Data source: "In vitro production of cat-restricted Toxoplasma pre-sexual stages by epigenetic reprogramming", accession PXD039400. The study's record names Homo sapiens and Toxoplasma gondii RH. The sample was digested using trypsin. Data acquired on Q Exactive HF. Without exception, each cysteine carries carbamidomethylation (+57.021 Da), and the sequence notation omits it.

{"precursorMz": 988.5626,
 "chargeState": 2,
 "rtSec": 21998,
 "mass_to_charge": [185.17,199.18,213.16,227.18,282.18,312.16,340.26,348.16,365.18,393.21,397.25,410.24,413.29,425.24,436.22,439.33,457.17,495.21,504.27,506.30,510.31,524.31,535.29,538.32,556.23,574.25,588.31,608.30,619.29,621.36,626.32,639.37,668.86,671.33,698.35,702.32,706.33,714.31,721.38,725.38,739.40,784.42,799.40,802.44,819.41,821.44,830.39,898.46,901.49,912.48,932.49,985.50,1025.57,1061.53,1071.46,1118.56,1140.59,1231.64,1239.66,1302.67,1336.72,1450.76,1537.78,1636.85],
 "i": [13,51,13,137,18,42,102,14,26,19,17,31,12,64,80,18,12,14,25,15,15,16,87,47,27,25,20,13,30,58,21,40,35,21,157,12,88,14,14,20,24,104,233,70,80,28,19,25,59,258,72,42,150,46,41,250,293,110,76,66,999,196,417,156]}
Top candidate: LLIVSNPVDILTYVAW(+31.99)K (75%) / LIIVSNPVDILTYVAW(+31.99)K (15%)
Peak identities (top candidate): 185.17 (internal-IV-CO); 199.18 (a2); 213.16 (internal-IV); 227.18 (b2); 312.16 (internal-PVD); 340.26 (b3); 348.16 (y2-NH3); 365.18 (y2); 425.24 (internal-PVDI); 436.22 (y3); 439.33 (b4); 535.29 (y4); 538.32 (internal-PVDIL); 639.37 (internal-PVDILT); 668.86 (y11++); 698.35 (y5); 799.40 (y6); 912.48 (y7); 1025.57 (y8); 1140.59 (y9); 1239.66 (y10); 1336.72 (y11); 1450.76 (y12); 1537.78 (y13); 1636.85 (y14)